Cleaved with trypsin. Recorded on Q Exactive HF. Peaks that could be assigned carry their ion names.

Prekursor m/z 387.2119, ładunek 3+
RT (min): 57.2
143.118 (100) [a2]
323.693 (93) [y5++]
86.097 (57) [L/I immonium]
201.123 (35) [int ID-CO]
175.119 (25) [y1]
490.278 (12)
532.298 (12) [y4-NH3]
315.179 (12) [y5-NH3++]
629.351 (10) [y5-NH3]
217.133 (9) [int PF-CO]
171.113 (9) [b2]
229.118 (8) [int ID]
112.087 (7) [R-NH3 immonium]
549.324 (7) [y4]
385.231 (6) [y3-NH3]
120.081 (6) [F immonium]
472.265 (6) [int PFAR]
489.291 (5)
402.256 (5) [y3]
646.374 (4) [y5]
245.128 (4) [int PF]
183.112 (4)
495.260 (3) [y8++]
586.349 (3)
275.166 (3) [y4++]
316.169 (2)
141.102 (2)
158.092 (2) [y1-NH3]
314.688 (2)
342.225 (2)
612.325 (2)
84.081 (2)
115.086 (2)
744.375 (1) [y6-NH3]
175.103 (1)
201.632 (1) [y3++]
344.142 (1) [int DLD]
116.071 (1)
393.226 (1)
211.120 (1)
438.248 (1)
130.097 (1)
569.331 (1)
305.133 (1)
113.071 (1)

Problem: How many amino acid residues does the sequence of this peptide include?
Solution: It contains 10 residues.

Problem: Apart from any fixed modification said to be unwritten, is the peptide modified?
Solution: Modifications to report: none.

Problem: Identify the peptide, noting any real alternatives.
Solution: GIDLDPFARR
Match confidence: 99%

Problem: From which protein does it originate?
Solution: Xaa-Pro aminopeptidase (SAMN04488557_0240, A0A1I7MU32, Hyphomicrobium facile), residues 456 to 465 (not unique: other genes encoding it, 1).

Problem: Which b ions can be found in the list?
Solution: b2.

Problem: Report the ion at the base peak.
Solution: At m/z 143.118 the ion is a2, which denotes the first 2 residues (GI), charge 1+, minus CO.

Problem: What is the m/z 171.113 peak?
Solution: m/z 171.113 is b2: the first 2 residues (GI), charge 1+.